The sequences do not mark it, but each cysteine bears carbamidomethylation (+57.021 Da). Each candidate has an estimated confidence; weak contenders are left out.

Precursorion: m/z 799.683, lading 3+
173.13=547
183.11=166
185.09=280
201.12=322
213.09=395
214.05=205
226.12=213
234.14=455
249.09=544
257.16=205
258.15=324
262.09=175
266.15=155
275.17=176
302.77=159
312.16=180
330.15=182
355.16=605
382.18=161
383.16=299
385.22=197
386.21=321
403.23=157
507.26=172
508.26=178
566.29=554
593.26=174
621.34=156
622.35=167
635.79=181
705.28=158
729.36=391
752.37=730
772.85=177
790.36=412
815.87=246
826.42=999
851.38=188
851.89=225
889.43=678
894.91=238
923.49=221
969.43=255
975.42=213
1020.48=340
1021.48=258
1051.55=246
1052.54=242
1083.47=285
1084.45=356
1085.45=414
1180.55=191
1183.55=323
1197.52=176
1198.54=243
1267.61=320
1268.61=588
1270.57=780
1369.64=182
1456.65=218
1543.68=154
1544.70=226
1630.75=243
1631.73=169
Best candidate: VTM[Oxidation]TCSASSSVSYMHWYQQK
Chance of being right: 99%
Molecular formula: C102H153N27O34S3
Theoretical neutral mass: 2396.0235 Da
Matched intensity: 42%
Order not shown by the fragments: V1-T2, M3-C5, Q19-K20
Annotation: 173.13 -> a2, 183.11 -> b2-H2O, 201.12 -> b2, 257.16 -> y2-H2O, 258.15 -> y2-NH3, 275.17 -> y2, 330.15 -> b3-H2O, 385.22 -> y3-H2O, 386.21 -> y3-NH3, 403.23 -> y3, 566.29 -> y4, 635.79 -> y9++, 752.37 -> y5, 815.87 -> y13++, 851.38 -> y14++, 851.89 -> y14++ 13C, 889.43 -> y6, 894.91 -> y15++, 1020.48 -> y7, 1021.48 -> y7 13C, 1183.55 -> y8, 1270.57 -> y9, 1369.64 -> y10, 1630.75 -> y13, 1631.73 -> y13 13C

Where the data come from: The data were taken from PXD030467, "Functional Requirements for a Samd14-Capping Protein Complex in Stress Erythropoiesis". Mouse G1E-ΔEnh erythroid cells lacking Samd14 were engineered to express HA-tagged Samd14 or empty vector. Anti-HA pulldowns were analysed by mass spectrometry to find Samd14-interacting proteins, such as the actin capping protein complex. Recorded for this sample: organism: Mus musculus; material: G1E-ΔEnh cells, anti-HA pulldown. Data acquired on Q Exactive.